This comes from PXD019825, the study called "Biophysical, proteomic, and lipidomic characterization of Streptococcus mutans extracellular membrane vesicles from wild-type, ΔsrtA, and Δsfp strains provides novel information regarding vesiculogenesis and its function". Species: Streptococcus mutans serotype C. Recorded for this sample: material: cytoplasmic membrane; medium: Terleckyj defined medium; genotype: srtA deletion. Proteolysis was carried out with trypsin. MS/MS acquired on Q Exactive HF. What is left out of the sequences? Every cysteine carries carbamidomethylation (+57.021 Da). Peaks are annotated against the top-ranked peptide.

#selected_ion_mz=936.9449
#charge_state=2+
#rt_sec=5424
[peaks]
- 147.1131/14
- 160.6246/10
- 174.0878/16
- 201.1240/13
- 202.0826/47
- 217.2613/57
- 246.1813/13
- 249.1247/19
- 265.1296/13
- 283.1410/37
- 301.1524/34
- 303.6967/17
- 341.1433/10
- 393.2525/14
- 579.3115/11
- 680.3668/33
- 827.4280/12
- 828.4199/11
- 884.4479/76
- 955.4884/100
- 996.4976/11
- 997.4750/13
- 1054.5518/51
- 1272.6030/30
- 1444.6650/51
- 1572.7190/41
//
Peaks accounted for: 147.1131 y_1 +K | 246.1813 y_2 +V | 393.2525 y_3 +F | 579.3115 y_5 +GE | 680.3668 y_6 +T | 827.4280 y_7 +F | 884.4479 y_8 +G | 955.4884 y_9 +A | 1054.5518 y_10 +V | 1444.6650 y_14 | 1572.7190 y_16 +GA | 202.0826 b_2 +NS | 301.1524 b_3 +V | 283.1410 b_3-H2O | 341.1433 b_4-NH3 | 174.0878 a_2 | 249.1247 int(FT)
Call: NSVGAGDSMVAGFTGEFVK, almost certain, 99%
Modifications: none | Explained intensity: 77% | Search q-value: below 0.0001 | Measured neutral mass: 1871.875 Da